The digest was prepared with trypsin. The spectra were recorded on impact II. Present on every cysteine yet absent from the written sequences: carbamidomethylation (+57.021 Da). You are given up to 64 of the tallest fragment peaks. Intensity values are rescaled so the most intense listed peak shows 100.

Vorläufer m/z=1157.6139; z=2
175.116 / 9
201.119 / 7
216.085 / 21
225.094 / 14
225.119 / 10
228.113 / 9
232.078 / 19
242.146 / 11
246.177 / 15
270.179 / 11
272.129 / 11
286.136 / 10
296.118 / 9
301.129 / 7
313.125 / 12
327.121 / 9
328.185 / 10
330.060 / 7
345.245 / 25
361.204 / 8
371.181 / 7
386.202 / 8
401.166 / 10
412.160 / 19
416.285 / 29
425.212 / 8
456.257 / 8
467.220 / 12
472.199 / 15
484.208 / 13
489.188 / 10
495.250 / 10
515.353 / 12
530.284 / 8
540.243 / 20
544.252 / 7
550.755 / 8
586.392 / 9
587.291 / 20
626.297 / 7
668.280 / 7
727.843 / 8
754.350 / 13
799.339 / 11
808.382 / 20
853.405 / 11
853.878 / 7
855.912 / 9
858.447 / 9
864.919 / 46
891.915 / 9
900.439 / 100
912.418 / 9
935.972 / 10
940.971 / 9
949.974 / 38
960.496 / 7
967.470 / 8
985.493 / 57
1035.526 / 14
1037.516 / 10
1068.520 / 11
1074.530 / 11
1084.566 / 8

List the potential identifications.
HSSLDCVLRPTEGYLAVAVVK
Est. probability: 99%

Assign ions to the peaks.
246.177 (y2+); 345.245 (y3+); 416.285 (y4+); 515.353 (y5+); 586.392 (y6+); 225.094 (b2+); 425.212 (b4+); 540.243 (b5+); 799.339 (b7+); 912.418 (b8+); 1068.520 (b9+); 808.382 (b14++); 864.919 (b15++); 900.439 (b16++); 949.974 (b17++); 985.493 (b18++); 1084.566 (b20++); 855.912 (b15-H2O++); 891.915 (b16-NH3++); 940.971 (b17-H2O++); 270.179 (internal VAV)